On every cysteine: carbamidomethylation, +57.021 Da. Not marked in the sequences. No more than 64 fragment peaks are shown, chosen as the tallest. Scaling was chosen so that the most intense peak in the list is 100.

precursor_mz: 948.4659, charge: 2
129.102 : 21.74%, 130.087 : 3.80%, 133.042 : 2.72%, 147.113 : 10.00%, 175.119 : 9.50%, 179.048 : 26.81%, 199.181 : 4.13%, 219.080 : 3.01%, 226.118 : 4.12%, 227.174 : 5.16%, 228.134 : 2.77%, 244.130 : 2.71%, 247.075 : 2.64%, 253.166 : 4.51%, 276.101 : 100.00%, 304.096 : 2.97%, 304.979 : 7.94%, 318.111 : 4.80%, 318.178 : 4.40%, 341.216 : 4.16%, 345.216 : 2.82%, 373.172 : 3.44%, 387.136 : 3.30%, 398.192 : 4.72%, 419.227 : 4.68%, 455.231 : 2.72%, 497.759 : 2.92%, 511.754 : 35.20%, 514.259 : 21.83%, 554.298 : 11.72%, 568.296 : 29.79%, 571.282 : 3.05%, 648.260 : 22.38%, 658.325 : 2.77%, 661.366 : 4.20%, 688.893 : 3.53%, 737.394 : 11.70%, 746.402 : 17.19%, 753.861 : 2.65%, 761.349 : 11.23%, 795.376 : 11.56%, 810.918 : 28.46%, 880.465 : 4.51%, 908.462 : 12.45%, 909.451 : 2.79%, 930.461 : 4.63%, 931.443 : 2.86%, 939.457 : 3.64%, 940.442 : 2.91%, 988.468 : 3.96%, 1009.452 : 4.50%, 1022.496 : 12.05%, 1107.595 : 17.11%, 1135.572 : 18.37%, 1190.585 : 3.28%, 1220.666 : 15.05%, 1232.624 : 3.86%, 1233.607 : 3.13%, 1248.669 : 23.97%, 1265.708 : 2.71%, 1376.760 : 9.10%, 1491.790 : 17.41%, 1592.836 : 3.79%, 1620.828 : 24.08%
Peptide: IREDGSHINIIKDEPC (firm, 99%)
Share of listed intensity explained: 78%; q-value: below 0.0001; Protein match: Serine protease inhibitor Kazal-type 2 (Spink2, Q8BMY7); Protein positions: 71-86; Species: Mus musculus; Neutral mass: 1894.917 Da
Identified fragments: 133.042 (imm. C(cam)), 179.048 (y1), 199.181 (int(II-CO)), 227.174 (int(II)), 228.134 (int(IN)), 244.130 (int(KD)), 253.166 (b2-NH3), 276.101 (y2), 341.216 (int(INI)), 373.172 (int(KDE)), 387.136 (y3-H2O), 511.754 (b9++), 514.259 (b4), 568.296 (b10++), 571.282 (b5), 648.260 (y5), 688.893 (b12++), 737.394 (b13-H2O++), 746.402 (b13++), 761.349 (y6), 795.376 (b7), 810.918 (b14++), 880.465 (a8), 908.462 (b8), 939.457 (prec-H2O++), 988.468 (y8), 1022.496 (b9), 1107.595 (a10), 1135.572 (b10), 1220.666 (a11), 1248.669 (b11), 1376.760 (b12), 1491.790 (b13), 1592.836 (a14), 1620.828 (b14)

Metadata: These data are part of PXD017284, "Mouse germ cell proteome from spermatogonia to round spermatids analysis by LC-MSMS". Taxonomy: Mus musculus. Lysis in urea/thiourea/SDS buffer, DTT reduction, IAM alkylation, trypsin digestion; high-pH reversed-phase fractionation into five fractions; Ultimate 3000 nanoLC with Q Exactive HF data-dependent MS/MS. Sample conditions: material: male germ cells; time: round spermatids; fraction: fraction 1. Proteins were digested with trypsin. For these measurements the instrument was Q Exactive HF and fragmentation was done by HCD.